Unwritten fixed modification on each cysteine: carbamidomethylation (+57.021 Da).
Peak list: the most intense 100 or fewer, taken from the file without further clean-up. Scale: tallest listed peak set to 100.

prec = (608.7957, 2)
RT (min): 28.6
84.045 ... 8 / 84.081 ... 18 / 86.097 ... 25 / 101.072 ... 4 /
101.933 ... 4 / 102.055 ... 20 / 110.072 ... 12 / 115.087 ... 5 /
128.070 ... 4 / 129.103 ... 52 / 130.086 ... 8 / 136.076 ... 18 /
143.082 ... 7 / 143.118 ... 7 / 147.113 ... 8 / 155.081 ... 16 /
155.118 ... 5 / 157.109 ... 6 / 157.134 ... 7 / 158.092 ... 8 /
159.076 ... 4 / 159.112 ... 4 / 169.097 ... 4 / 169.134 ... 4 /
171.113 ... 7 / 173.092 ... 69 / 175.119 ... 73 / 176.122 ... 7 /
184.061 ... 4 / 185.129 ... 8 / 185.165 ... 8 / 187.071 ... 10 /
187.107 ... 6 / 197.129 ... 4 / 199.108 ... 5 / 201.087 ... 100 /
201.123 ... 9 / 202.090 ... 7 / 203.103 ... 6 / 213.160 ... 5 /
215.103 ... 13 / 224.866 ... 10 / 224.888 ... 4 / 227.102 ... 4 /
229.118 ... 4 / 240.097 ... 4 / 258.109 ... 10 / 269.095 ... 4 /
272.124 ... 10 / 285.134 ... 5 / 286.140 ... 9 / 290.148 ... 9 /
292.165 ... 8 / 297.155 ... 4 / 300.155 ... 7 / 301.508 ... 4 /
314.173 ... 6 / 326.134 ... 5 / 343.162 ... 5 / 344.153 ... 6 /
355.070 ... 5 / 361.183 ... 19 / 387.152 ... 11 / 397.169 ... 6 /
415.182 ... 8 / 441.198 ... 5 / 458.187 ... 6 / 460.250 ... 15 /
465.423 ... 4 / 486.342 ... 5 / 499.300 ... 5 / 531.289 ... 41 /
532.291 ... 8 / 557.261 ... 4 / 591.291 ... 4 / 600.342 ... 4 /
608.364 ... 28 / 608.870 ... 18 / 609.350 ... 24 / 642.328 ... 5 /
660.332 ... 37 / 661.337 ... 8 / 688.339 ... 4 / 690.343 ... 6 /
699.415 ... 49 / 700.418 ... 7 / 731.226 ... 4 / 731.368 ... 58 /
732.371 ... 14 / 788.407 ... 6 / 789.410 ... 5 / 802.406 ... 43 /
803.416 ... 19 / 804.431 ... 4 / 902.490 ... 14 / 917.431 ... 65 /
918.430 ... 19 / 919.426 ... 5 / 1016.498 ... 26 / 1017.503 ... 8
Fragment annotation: 84.05 -> imm(E-H2O), 102.06 -> imm(E), 115.09 -> AA-CO internal, 143.08 -> AA internal, 143.12 -> AV-CO internal, 157.11 -> y1-H2O, 158.09 -> y1-NH3, 159.08 -> DA-CO internal, 171.11 -> AV internal, 173.09 -> a2, 175.12 -> y1, 176.12 -> y1 M+1, 187.07 -> DA internal, 187.11 -> VD-CO internal, 201.09 -> b2, 201.12 -> EV-CO internal, 202.09 -> b2 M+1, 215.10 -> VD internal, 229.12 -> EV internal, 258.11 -> DAA internal, 272.12 -> AAE internal, 286.14 -> VDA internal, 290.15 -> y2, 300.16 -> b3, 343.16 -> AAEA internal, 344.15 -> y3-NH3, 361.18 -> y3, 387.15 -> DAAE internal, 397.17 -> b4-H2O, 415.18 -> b4, 460.25 -> y4, 531.29 -> y5, 532.29 -> y5 M+1, 557.26 -> b6, 660.33 -> y6, 661.34 -> y6 M+1, 731.37 -> y7, 732.37 -> y7 M+1, 802.41 -> y8, 803.42 -> y8 M+1, 917.43 -> y9, 918.43 -> y9 M+1, 919.43 -> y9 M+2, 1016.50 -> y10, 1017.50 -> y10 M+1
Candidate: AEVDAAEAVADR
Confidence: near certain
Elemental formula: C49H81N15O21; Calculated monoisotopic mass: 1215.5731 Da; Intensity explained: 63%; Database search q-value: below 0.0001; Observed mass: 1215.577 Da; Residues the ladder does not order: A1-E2

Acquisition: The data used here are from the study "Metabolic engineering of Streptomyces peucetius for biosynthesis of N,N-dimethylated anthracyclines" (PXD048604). The specimen is from Streptomyces peucetius subsp. caesius. The digesting enzyme was trypsin. Instrument and fragmentation method: Q Exactive HF, HCD.